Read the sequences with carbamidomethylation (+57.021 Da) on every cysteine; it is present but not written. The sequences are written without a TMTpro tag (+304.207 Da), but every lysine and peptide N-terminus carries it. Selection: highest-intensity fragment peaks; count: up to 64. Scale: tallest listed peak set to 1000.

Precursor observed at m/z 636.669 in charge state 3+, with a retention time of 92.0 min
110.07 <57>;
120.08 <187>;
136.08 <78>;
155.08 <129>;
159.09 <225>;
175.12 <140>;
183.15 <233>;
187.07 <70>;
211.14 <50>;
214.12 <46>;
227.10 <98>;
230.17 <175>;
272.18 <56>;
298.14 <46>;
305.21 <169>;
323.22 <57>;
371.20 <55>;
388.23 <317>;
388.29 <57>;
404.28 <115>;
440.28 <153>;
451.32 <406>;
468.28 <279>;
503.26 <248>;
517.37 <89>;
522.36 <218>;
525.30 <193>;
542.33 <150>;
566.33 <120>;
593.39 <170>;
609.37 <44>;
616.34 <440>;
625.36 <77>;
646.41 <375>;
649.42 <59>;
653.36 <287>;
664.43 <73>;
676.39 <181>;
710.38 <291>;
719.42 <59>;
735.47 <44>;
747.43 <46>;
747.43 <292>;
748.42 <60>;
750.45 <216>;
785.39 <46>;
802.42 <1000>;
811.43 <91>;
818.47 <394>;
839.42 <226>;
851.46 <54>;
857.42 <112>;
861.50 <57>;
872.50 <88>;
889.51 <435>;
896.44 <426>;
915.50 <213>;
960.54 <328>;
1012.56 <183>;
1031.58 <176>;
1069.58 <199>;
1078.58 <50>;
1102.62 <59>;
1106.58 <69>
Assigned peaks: 175.12 y1 | 388.23 y3 | 503.26 y4 | 616.34 y5 | 802.42 y6 | 915.50 y7 | 1012.56 y8 | 1069.58 y9 | 468.28 b1 | 525.30 b2 | 653.36 b3 | 710.38 b4 | 839.42 b5 | 896.44 b6 | 1106.58 b8 | 371.20 y3-NH3 | 785.39 y6-NH3 | 440.28 a1 | 625.36 a3 | 811.43 a5 | 1078.58 a8 | 155.08 GP internal | 183.15 PI-CO internal | 187.07 GE internal | 211.14 PI internal | 214.12 NV internal | 136.08 imm Y | 159.09 imm W | 305.21 tag ion
Suggested sequence: YGQGEGPIWLDNVR - high
Theoretical neutral mass: 1906.9862 Da
Intensity explained: 54%
Backbone bonds with an ion: 12 of 13
Taxon: Mus musculus
Order not shown by the fragments: N12-V13

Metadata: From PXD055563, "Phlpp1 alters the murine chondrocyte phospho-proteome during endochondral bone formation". The sample material stems from Mus musculus. The sample: material: chondrocytes; extract: total protein (unenriched); fraction: 01. The protease here was trypsin. Acquired on Orbitrap Fusion Lumos.